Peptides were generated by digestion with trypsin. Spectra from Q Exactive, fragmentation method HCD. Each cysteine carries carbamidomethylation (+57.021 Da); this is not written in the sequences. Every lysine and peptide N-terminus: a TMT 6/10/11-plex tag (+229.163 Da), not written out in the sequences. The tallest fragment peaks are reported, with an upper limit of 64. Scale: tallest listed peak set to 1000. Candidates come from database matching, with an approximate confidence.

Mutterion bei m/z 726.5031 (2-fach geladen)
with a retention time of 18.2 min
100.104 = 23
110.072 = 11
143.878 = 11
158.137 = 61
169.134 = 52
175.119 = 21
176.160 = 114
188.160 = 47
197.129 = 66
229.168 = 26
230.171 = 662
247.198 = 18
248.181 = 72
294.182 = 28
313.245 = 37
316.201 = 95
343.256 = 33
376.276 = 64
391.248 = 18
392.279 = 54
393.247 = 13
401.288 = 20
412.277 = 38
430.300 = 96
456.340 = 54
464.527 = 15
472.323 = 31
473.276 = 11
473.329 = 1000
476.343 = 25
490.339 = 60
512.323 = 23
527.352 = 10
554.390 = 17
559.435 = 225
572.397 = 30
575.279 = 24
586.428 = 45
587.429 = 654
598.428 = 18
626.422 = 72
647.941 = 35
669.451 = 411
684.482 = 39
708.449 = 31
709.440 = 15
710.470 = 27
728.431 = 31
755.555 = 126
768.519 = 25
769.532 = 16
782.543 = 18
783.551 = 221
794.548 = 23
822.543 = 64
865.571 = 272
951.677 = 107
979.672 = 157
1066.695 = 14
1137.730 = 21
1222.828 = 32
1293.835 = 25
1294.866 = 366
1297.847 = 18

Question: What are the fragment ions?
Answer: 376.276 is y1, 473.329 is y2, 572.397 is y3, 669.451 is y4, 768.519 is y5, 865.571 is y6, 587.429 is b1, 684.482 is b2, 783.551 is b3, 979.672 is b5, 490.339 is b5(2+), 554.390 is y3-18, 559.435 is a1, 755.555 is a3, 951.677 is a5, 169.134 is internal PV-28, 197.129 is internal PV, 294.182 is internal PVP, 393.247 is internal PVPV, 230.171 is whole tag

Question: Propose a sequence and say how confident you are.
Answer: KPVPVPK
Confidence: 99%

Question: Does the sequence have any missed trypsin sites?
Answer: The peptide contains none.

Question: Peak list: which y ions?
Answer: y1, y2, y3, y4, y5 and y6.

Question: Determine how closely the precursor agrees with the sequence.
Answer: The calculated m/z is 726.4995, so the error is +5.0 ppm.

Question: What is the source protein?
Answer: Titin (TTN, Q8WZ42), residues 10256 to 10262.